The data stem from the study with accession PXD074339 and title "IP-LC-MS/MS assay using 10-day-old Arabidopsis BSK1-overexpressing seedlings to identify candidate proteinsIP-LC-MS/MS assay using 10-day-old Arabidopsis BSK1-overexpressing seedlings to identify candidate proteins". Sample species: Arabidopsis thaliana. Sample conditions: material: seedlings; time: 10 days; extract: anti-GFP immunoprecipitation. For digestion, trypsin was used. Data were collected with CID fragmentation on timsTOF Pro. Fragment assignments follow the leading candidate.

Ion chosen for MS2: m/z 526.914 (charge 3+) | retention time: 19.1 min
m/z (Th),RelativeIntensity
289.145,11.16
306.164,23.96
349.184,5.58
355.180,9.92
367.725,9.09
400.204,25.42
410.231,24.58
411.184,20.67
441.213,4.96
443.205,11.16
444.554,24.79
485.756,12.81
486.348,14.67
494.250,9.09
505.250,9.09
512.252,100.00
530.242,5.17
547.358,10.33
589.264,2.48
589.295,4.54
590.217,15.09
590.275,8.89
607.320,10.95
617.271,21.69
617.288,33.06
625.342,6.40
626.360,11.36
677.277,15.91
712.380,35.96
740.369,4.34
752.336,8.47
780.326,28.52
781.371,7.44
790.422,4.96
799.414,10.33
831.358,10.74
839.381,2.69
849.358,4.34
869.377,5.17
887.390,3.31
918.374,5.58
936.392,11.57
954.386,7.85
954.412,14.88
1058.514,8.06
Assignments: 349.184 [y3+], 400.204 [y7++], 443.205 [b5+], 494.250 [y4-H2O+], 512.252 [y4+], 530.242 [b6+], 607.320 [y5-H2O+], 617.271 [b7+], 625.342 [y5+], 712.380 [y6+], 752.336 [a8+], 780.326 [b8+], 781.371 [y7-H2O+], 799.414 [y7+], 849.358 [b9-H2O+], 936.392 [b10-H2O+], 954.386 [b10+]
Peptide: RDGGGSSYSSIYSSR
Confidence in the match: 99%
Modified residues: none
Calculated monoisotopic mass: 1577.7070 Da
Share of listed intensity explained: 49%
Cleavages seen: 8 of 14
Observed mass: 1577.720 Da
Order taken from the database: R1-G5, S13-R15